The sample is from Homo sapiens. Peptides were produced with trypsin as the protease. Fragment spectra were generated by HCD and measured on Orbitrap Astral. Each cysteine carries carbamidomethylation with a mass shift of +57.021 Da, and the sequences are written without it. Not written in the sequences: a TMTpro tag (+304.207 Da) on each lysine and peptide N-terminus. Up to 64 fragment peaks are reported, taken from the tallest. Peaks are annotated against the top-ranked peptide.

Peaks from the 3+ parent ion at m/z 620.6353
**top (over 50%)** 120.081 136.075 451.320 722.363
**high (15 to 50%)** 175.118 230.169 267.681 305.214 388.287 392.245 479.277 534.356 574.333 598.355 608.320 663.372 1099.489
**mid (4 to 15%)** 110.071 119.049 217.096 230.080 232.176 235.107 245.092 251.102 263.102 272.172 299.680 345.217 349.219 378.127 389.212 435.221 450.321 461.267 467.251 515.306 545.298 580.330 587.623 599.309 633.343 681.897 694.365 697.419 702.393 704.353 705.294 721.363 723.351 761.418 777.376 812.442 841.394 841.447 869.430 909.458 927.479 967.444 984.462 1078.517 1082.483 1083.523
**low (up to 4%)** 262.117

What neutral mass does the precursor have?
1858.884 Da, obtained as 3 × (m/z − 1.00728).

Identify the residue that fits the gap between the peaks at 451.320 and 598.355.
A gap of 147.035 fits methionine (M) with oxidation, residue mass 147.035.

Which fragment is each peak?
| m/z | ion |
|---|---|
| 451.32 | y1 +K |
| 598.36 | y2 +M[+15.9949] |
| 299.68 | y2^2 |
| 761.42 | y3 +Y |
| 392.25 | b1 +S |
| 479.28 | b2 +S |
| 608.32 | b3 +E |
| 722.36 | b4 +N |
| 869.43 | b5 +F |
| 984.46 | b6 +D |
| 1099.49 | b7 +D |
| 534.36 | y2-64 |
| 267.68 | y2-64^2 |
| 697.42 | y3-64 |
| 812.44 | y4-64 |
| 927.48 | y5-64 |
| 461.27 | b2-18 |
| 704.35 | b4-18 |
| 967.44 | b6-17 |
| 580.33 | a3 |
| 694.37 | a4 |
| 235.11 | int(FD-28) |
| 262.12 | int(NF) |
| 263.10 | int(FD) |
| 378.13 | int(FDD) |
| 120.08 | imm(F) |
| 136.08 | imm(Y) |
| 305.21 | whole tag |

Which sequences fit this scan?
SSENFDDYM[+15.9949]K
Assignment confidence: 99%

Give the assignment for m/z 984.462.
The m/z 984.462 peak is b6, meaning the first 6 residues (SSENFD), charge 1+.

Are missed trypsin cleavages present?
No missed cleavages.